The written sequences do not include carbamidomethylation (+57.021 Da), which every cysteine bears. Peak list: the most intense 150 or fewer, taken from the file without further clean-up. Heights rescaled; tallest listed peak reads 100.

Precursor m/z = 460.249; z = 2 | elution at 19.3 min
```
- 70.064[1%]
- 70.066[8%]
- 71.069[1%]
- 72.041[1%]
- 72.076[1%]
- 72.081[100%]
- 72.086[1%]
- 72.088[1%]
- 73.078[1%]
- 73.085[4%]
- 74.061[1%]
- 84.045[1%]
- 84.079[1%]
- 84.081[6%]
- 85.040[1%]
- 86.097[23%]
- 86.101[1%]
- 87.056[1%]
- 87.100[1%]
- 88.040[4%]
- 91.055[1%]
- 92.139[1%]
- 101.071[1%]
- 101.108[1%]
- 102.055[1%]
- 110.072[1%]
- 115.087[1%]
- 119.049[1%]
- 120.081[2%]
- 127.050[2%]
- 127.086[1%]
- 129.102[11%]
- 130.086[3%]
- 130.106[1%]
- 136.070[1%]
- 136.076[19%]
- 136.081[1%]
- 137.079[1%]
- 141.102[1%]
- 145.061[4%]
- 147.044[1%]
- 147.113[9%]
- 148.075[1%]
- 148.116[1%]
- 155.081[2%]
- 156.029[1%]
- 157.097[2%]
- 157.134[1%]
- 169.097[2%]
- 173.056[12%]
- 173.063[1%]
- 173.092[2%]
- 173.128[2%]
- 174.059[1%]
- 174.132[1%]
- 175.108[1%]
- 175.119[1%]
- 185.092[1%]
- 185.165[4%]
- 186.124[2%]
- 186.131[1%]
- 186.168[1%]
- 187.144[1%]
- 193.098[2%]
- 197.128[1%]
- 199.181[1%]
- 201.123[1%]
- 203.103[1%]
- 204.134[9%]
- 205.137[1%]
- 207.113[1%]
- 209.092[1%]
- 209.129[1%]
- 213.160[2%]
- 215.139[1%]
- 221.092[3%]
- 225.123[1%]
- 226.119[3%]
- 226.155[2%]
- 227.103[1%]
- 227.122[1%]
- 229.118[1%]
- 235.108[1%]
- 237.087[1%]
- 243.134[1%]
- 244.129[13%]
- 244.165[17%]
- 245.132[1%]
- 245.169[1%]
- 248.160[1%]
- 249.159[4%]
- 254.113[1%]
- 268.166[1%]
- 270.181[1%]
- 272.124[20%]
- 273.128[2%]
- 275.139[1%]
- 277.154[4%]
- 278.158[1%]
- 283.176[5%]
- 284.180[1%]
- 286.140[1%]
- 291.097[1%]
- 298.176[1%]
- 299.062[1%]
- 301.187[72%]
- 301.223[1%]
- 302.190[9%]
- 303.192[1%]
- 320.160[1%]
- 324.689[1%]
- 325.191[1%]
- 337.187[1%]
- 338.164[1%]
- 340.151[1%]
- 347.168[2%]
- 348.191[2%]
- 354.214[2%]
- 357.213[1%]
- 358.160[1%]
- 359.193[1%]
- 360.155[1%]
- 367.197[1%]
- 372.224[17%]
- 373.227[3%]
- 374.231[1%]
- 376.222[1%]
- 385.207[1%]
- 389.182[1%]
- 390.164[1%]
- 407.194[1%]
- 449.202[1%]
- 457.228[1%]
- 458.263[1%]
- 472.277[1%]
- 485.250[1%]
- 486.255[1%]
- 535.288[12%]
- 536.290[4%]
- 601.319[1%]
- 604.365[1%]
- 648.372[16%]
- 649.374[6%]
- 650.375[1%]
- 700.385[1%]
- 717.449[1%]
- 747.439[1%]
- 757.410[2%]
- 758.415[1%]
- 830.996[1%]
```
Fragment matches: [(72.081, "immonium V"), (301.187, "y3"), (86.097, "immonium L/I"), (272.124, "b3"), (136.076, "immonium Y"), (372.224, "y4"), (648.372, "y6"), (244.129, "a3"), (173.056, "b2"), (535.288, "y5"), (129.102, "y1-H2O"), (147.113, "y1"), (302.190, "y3 13C"), (204.134, "y2"), (70.066, "immonium P"), (649.374, "y6 13C"), (84.081, "immonium K-NH3"), (283.176, "y3-H2O"), (145.061, "a2"), (185.165, "internal VL-CO"), (249.159, "internal LY-CO"), (536.290, "y5 13C"), (277.154, "internal LY"), (88.040, "a1"), (226.119, "internal APG"), (130.086, "y1-NH3"), (373.227, "y4 13C"), (186.124, "y2-H2O"), (157.097, "internal GV"), (169.097, "internal AP"), (354.214, "y4-H2O"), (213.160, "internal VL"), (273.128, "b3 13C"), (155.081, "internal PG"), (348.191, "internal LYA"), (101.108, "immonium K"), (385.207, "b4"), (245.132, "a3 13C"), (137.079, "immonium Y 13C"), (141.102, "internal AP-CO"), (87.100, "immonium L/I 13C"), (205.137, "y2 13C"), (303.192, "y3 13C2"), (148.116, "y1 13C"), (650.375, "y6 13C2"), (747.439, "y7"), (376.222, "internal VLY"), (324.689, "y6++"), (186.168, "internal VL-CO 13C"), (235.108, "internal YA"), (130.106, "y1-H2O 13C"), (207.113, "internal YA-CO"), (156.029, "b2-NH3"), (278.158, "internal LY 13C"), (254.113, "b3-H2O"), (325.191, "y6++ 13C"), (270.181, "internal GVL"), (284.180, "y3-H2O 13C"), (357.213, "a4"), (227.122, "internal APG 13C"), (389.182, "internal YAPG"), (367.197, "b4-H2O"), (374.231, "y4 13C2"), (71.069, "immonium P 13C"), (127.086, "internal PG-CO")]
Candidate sequences:
  N(deam)GVLYAPGK	high
Modified residues: deamidation on N1
Monoisotopic mass: 918.4811 Da
Share of listed intensity explained: 85%
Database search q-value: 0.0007
Protein match: Glutamate dehydrogenase (Cthe_0374, A3DCD3)
Residues: 359-367
Organism: Acetivibrio thermocellus
Order taken from the database: N1-G2

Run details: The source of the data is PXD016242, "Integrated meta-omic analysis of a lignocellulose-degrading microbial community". Sample conditions: organism: SEM1b microbial consortium (Ruminiclostridium thermocellum, Coprothermobacter proteolyticus, Methanothermobacter thermautotrophicus and others); material: cells from culture; medium: spruce cellulose medium; time: 38 h. Proteolysis was carried out with trypsin. The peptide ions were fragmented by HCD; the mass spectrometer was Q Exactive.